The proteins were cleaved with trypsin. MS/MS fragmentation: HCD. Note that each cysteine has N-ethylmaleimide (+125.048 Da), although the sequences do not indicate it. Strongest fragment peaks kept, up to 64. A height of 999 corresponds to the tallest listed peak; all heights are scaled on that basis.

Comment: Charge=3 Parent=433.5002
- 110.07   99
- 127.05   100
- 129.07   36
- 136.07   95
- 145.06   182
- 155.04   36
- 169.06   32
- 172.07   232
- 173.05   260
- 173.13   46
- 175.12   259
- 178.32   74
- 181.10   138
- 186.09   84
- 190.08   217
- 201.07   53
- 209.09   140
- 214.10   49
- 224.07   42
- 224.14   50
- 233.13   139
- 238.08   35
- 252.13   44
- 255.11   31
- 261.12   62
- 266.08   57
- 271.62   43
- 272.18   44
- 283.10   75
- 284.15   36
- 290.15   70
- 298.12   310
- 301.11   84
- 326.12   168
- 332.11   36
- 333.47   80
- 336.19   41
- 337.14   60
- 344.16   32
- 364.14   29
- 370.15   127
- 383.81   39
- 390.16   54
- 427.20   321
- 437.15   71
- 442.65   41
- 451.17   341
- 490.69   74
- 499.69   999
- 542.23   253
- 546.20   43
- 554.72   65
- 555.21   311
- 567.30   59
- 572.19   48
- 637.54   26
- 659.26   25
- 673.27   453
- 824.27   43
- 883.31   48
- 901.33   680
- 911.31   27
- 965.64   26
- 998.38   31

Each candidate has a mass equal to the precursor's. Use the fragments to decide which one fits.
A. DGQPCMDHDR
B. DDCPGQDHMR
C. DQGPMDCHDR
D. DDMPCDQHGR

The answer is A, DGQPCMDHDR. Per candidate, the matched b and y ions number 14 for A, 1 for B, 9 for C and 1 for D.

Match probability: 99%
Assigned peaks:
- 499.69: y7++
- 901.33: y6
- 673.27: y5
- 451.17: y6++
- 427.20: y3
- 555.21: y8-NH3++
- 298.12: int. PC-CO
- 173.05: b2
- 175.12: y1
- 542.23: y4
- 145.06: a2
- 326.12: int. PC
- 110.07: immonium H
- 186.09: int. GQ
- 301.11: b3
- 333.47: y7+++
- 283.10: b3-H2O
- 490.69: y7-H2O++
- 290.15: y2
- 554.72: y8-H2O++
- 337.14: y5++
- 214.10: y3++
- 883.31: y6-H2O
- 572.19: int. PCMD
- 271.62: y4++
- 824.27: int. PCMDHD
- 442.65: y6-NH3++
- 155.04: b2-H2O
- 998.38: y7